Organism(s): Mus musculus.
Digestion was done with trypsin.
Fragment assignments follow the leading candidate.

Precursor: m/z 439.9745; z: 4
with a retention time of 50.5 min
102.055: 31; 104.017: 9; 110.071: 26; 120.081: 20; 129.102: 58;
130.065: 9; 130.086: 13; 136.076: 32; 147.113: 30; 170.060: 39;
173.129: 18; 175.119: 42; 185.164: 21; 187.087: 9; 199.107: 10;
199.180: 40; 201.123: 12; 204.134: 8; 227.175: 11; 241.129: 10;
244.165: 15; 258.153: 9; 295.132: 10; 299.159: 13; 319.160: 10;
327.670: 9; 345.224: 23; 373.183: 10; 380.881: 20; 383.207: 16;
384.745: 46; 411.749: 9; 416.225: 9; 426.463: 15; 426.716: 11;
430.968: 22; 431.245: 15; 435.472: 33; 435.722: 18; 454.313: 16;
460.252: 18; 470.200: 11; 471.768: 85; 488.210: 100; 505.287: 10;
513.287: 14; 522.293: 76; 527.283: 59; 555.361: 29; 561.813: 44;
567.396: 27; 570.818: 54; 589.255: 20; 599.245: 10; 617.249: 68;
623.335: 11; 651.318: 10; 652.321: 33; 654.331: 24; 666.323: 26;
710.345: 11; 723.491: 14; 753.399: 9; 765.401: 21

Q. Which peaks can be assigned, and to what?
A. immonium E = 102.055, y1 = 175.119, int. PT = 199.107, b2-17 = 241.129, b2 = 258.153, y3 = 345.224, b3 = 373.183, y10^3 = 380.881, y7^2 = 384.745, parent-18^4 = 435.472, parent-17^4 = 435.722, b4-18 = 470.200, y8^2 = 471.768, b4 = 488.210, y9-18^2 = 513.287, y9^2 = 522.293, y5 = 555.361, y10-18^2 = 561.813, y10^2 = 570.818, a5 = 589.255, b5-18 = 599.245, b5 = 617.249

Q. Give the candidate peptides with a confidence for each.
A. TRDDEPTC[+71.0371]GRPLGIR, probability 0.90

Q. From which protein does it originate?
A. Adipocyte plasma membrane-associated protein (Apmap, Q9D7N9), residues 141 to 155.